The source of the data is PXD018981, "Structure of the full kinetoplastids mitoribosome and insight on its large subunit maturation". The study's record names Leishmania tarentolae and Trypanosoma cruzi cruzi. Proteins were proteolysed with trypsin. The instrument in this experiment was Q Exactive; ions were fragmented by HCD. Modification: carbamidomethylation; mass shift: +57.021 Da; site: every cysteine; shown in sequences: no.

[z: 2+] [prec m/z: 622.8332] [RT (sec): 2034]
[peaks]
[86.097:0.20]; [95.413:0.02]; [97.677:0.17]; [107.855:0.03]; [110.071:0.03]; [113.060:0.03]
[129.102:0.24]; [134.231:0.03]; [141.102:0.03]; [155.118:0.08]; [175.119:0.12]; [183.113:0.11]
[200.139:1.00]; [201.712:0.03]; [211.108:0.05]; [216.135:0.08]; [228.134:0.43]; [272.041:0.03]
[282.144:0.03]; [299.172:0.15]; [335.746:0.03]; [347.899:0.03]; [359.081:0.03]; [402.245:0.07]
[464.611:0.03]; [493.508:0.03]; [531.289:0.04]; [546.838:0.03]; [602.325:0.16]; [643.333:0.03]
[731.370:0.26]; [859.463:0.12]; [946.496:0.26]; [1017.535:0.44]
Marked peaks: 86.097 [L/I immonium], 175.119 [y1], 200.139 [a2], 211.108 [b2-17], 216.135 [SK internal], 228.134 [b2], 282.144 [b3-17], 299.172 [b3], 402.245 [y3], 531.289 [y4], 602.325 [y5], 731.370 [y6], 859.463 [y7], 946.496 [y8], 1017.535 [y9]
Best match: NIASKEAEVQR - 99%
Mods: none | Chemical formula: C51H89N17O19 | Theoretical neutral mass: 1243.6521 Da | Share of listed intensity explained: 77% | Bonds covered: 8 of 10 | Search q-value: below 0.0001 | Protein's organism: Leishmania tarentolae | Observed mass: 1243.652 Da | Stretches of unproven order: N1-I2, V9-Q10